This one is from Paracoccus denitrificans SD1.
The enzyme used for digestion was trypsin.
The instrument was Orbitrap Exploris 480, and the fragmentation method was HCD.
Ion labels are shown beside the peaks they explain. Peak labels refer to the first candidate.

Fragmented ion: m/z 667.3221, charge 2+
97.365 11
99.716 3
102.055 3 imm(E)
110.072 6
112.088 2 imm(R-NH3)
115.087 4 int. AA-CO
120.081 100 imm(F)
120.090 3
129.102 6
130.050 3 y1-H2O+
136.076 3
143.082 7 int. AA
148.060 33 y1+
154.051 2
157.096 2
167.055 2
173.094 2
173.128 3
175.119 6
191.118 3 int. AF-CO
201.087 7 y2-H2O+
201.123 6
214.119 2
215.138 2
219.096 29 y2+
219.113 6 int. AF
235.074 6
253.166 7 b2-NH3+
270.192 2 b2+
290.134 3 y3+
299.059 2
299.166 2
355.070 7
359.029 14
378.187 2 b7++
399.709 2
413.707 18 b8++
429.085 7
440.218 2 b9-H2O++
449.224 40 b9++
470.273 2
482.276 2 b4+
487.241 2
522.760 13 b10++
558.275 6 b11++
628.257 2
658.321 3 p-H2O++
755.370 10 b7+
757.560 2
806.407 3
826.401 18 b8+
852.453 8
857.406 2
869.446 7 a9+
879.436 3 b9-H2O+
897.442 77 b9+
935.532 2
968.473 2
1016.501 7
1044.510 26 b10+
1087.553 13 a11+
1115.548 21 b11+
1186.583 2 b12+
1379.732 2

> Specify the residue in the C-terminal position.
Residue: glutamate (E).

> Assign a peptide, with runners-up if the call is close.
LRPDASDAAFAAE [secure, 99%]

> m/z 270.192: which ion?
That's b2+ at m/z 270.192, in other words the first 2 residues (LR), charge 1+.

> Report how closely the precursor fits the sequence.
Calculated m/z: 667.3228; error: -1.0 ppm.